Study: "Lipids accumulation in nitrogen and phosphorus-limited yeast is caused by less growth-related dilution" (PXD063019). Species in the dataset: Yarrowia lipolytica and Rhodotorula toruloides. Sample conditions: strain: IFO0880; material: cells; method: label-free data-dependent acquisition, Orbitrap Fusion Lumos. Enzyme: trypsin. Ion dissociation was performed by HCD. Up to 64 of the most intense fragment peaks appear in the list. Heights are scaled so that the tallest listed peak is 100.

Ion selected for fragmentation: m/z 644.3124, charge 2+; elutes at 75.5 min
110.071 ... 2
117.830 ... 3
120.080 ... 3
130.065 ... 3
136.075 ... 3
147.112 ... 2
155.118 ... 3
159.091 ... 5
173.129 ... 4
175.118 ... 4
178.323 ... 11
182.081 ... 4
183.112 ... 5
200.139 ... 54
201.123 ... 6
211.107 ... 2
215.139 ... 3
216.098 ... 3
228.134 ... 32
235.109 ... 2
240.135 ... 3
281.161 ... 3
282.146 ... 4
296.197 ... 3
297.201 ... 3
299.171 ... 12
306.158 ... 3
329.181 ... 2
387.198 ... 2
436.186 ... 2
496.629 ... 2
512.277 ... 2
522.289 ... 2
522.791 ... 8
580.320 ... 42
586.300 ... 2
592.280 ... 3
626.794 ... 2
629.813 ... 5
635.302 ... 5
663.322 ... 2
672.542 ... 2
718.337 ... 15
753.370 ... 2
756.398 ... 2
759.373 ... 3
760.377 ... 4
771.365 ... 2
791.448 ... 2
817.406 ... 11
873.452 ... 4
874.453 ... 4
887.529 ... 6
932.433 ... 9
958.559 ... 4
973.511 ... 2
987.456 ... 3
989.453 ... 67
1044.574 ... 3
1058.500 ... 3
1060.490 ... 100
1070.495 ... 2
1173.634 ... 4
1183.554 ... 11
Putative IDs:
#1 NLAGDVC[Nethylmaleimide]AIMR - 99%
Modifications: N-ethylmaleimide on C7
Theoretical neutral mass: 1286.6111 Da
Explained intensity: 60%
Backbone bonds with an ion: 7 of 10
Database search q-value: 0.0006
Observed mass: 1286.610 Da
Residues the ladder does not order: N1-L2, C7-I9
What each peak is:
175.12: y1
306.16: y2
718.34: y5
817.41: y6
932.43: y7
989.45: y8
1060.49: y9
228.13: b2
299.17: b3
211.11: b2-NH3
281.16: b3-H2O
282.15: b3-NH3
200.14: a2
635.30: precursor-H2O 2+